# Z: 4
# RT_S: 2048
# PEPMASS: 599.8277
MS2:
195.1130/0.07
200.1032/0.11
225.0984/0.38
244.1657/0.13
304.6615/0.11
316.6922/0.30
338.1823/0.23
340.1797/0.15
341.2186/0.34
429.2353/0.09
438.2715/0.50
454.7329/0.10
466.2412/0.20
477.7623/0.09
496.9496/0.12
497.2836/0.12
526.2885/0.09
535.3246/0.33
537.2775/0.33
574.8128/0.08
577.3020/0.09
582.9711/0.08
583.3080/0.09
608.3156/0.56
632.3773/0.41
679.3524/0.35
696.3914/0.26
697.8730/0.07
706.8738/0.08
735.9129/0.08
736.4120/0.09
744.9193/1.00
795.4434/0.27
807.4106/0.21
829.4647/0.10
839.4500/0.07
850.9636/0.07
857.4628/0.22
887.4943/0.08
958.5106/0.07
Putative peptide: SHLQAAAQTPPRPGPPSAPPPPPK [0.99]
PTMs: none; Calculated monoisotopic mass: 2395.2761 Da; Precursor error: +2.3 ppm; Matched intensity: 87%; Neutral mass: 2395.282 Da
Marked peaks: 244.1657 = y2, 341.2186 = y3, 438.2715 = y4, 535.3246 = y5, 632.3773 = y6, 316.6922 = y6++, 887.4943 = y9, 696.3914 = y14++, 744.9193 = y15++, 496.9496 = y15+++, 795.4434 = y16++, 225.0984 = b2, 338.1823 = b3, 466.2412 = b4, 537.2775 = b5, 608.3156 = b6, 304.6615 = b6++, 679.3524 = b7, 340.1797 = b7++, 807.4106 = b8, 454.7329 = b9++, 706.8738 = b14++, 735.9129 = y15-H2O++, 736.4120 = y15-NH3++, 850.9636 = y17-NH3++, 697.8730 = b14-H2O++, 195.1130 = internal-PP, 200.1032 = internal-QA, 497.2836 = y15+++ isotope

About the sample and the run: organism=Homo sapiens. Fragment ions were generated by HCD.